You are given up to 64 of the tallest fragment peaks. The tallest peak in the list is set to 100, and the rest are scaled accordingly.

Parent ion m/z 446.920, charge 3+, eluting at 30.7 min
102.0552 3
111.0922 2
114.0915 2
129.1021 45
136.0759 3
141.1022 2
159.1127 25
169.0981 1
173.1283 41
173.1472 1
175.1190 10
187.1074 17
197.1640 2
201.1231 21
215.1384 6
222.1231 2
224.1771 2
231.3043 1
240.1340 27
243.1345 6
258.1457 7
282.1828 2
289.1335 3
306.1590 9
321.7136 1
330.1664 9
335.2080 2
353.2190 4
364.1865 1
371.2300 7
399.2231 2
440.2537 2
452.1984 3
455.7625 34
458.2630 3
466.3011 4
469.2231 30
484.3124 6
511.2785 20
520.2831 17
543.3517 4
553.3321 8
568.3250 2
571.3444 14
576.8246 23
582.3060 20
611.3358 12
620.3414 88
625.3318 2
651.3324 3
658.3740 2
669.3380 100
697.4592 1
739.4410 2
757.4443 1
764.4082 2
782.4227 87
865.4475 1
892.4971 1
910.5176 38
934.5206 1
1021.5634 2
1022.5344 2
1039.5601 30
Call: VSLEKLSLYMR (0.99)
Molecular formula: C60H103N15O17S | Explained intensity: 87% | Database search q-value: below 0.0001 | Species: Akkermansia muciniphila | Order not fixed by the main ion series: none
Peak assignments:
immonium E: 102.0552
immonium Y: 136.0759
a2: 159.1127
b2-H2O: 169.0981
SL-CO internal: 173.1283
y1: 175.1190
b2: 187.1074
SL internal: 201.1231
LE-CO internal: 215.1384
EK-H2O internal: 240.1340
LE internal: 243.1345
EK internal: 258.1457
b3-H2O: 282.1828
y2-NH3: 289.1335
y2: 306.1590
SLE internal: 330.1664
LEK-H2O internal: 353.2190
SLY internal: 364.1865
LEK internal: 371.2300
y3-NH3: 452.1984
y7^2: 455.7625
SLEK internal: 458.2630
y3: 469.2231
LEKL internal: 484.3124
y8-H2O^2: 511.2785
y8^2: 520.2831
y9^2: 576.8246
y4: 582.3060
y10-H2O^2: 611.3358
y10^2: 620.3414
y5-H2O: 651.3324
y5: 669.3380
b7-H2O: 739.4410
b7: 757.4443
y6-H2O: 764.4082
y6: 782.4227
y7: 910.5176
y8-NH3: 1022.5344
y8: 1039.5601

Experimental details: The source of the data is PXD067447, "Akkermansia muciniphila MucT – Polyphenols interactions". Origin (species): Akkermansia muciniphila ATCC BAA-835. Sample conditions: strain: MucT (ATCC BAA-835); material: cells; medium: basal medium; treatment: vehicle control; time: 21 h. Peptides were produced with trypsin as the protease. How were the spectra acquired? On Orbitrap Exploris 480, using HCD.